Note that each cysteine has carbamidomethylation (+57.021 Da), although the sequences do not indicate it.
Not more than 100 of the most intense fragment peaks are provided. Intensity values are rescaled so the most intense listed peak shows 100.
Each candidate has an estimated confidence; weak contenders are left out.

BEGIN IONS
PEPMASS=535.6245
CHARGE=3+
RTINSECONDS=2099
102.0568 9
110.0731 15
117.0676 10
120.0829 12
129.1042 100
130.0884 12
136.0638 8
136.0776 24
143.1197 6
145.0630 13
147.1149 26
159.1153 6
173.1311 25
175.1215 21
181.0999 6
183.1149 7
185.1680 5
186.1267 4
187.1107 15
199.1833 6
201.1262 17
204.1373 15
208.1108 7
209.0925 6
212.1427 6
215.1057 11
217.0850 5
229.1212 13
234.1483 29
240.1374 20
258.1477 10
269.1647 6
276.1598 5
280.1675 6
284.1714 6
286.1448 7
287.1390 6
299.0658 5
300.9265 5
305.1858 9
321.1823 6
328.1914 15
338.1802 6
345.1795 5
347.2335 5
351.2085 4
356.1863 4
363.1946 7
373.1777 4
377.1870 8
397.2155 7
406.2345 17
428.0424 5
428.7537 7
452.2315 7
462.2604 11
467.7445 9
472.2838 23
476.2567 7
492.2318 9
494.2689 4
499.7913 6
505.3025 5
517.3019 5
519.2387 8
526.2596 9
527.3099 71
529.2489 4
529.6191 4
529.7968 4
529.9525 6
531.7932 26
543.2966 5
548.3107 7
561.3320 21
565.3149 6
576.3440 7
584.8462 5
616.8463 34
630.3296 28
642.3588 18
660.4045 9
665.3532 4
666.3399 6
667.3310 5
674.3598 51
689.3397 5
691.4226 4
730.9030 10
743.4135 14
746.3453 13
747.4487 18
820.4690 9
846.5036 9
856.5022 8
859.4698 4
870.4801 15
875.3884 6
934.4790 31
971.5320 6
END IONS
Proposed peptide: GSLDGIKPNM(+15.99)AVTTGK (99%)
Formula: C67H117N19O24S; Calculated mass: 1603.8240 Da; Explained intensity: 42%; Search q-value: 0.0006; From protein: Cell shape-determining protein MreC (mreC, A0A1D2KDT8); Location: 140-155; Taxon: Brochothrix thermosphacta; Precursor neutral mass: 1603.852 Da; Order taken from the database: G1-S2, G5-I6, P8-M10
Fragment ions: 117.07 is a2 | 129.10 is y1-H2O | 130.09 is y1-NH3 | 145.06 is b2 | 147.11 is y1 | 186.13 is y2-H2O | 187.11 is y2-NH3 | 204.14 is y2 | 240.14 is b3-H2O | 258.15 is b3 | 286.14 is internal LDG | 305.19 is y3 | 345.18 is a4 | 373.18 is b4 | 406.23 is y4 | 467.74 is y9++ | 499.79 is y10-CH4SO++ | 505.30 is y5 | 529.25 is internal PNM(+15.99)AV | 529.62 is parent-H2O+++ | 529.95 is parent-NH3+++ | 531.79 is y10++ | 576.34 is y6 | 584.85 is y12-CH4SO++ | 616.85 is y12++ | 642.36 is y13-CH4SO++ | 665.35 is y13-H2O++ | 674.36 is y13++ | 730.90 is y14++ | 870.48 is y9-CH4SO | 934.48 is y9

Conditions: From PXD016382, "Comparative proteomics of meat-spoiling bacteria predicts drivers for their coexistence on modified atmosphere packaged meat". The sample: material: bacterial cells; medium: meat simulation medium; time: exponential growth phase. Cleaved with trypsin. Instrument = Q Exactive HF-X; fragmentation = HCD.